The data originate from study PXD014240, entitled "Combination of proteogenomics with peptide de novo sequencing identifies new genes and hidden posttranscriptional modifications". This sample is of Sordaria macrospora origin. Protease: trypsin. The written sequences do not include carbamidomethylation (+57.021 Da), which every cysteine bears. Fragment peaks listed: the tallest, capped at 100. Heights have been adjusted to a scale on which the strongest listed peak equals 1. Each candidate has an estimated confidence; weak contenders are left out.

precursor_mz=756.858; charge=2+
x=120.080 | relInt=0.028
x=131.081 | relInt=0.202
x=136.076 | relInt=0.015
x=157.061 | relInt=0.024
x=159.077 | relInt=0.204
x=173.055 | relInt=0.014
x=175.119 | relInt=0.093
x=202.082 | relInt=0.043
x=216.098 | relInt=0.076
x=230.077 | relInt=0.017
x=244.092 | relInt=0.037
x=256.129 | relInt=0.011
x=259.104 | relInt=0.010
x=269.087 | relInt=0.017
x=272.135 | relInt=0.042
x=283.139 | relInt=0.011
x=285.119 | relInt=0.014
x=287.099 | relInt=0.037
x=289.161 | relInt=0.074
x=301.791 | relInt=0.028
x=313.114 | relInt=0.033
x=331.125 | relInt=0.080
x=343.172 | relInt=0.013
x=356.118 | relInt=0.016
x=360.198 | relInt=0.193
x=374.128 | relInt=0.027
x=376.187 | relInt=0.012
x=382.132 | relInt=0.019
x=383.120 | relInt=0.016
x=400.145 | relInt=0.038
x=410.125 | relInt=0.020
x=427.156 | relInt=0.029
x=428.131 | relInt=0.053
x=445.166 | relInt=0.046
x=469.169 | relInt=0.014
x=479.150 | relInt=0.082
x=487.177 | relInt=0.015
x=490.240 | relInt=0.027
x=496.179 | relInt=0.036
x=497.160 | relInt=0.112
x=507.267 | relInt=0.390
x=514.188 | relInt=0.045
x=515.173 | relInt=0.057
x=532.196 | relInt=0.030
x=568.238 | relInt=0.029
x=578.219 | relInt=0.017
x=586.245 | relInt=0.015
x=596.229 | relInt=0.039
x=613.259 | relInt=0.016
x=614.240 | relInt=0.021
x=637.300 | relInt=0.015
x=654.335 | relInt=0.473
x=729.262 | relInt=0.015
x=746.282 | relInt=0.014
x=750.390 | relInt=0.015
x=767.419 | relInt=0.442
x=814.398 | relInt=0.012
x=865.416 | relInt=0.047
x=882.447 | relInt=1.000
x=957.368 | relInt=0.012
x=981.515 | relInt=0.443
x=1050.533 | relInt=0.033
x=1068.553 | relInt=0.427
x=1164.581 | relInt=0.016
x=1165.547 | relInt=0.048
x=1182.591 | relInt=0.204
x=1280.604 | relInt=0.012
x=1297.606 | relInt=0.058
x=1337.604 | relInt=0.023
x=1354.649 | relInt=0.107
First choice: SAGDNSVDLFFANR - 99%
Mods: none | Molecular formula: C65H97N19O23 | Calculated mass: 1511.7005 Da | Bonds covered: 12 of 13 | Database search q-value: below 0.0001 | Species: Sordaria macrospora | Neutral mass: 1511.701 Da
Interpreted peaks: y1 (175.119), y2 (289.161), y3 (360.198), y4 (507.267), y5 (654.335), y6 (767.419), y7 (882.447), y8 (981.515), y9 (1068.553), y10 (1182.591), y11 (1297.606), y12 (1354.649), b2 (159.077), b3 (216.098), b4 (331.125), b5 (445.166), b6 (532.196), y2-NH3 (272.135), y3-NH3 (343.172), y4-NH3 (490.240), y6-NH3 (750.390), y7-NH3 (865.416), y9-H2O (1050.533), y10-H2O (1164.581), y12-NH3 (1337.604), b4-H2O (313.114), b5-H2O (427.156), b6-H2O (514.188), b6-NH3 (515.173), b7-H2O (613.259), b7-NH3 (614.240), b8-NH3 (729.262), a2 (131.081), int. GD (173.055), int. NS (202.082), int. DN (230.077), int. AGD (244.092), int. GDN (287.099), int. GDNS (374.128), int. DLF (376.187), Imm-F (120.080)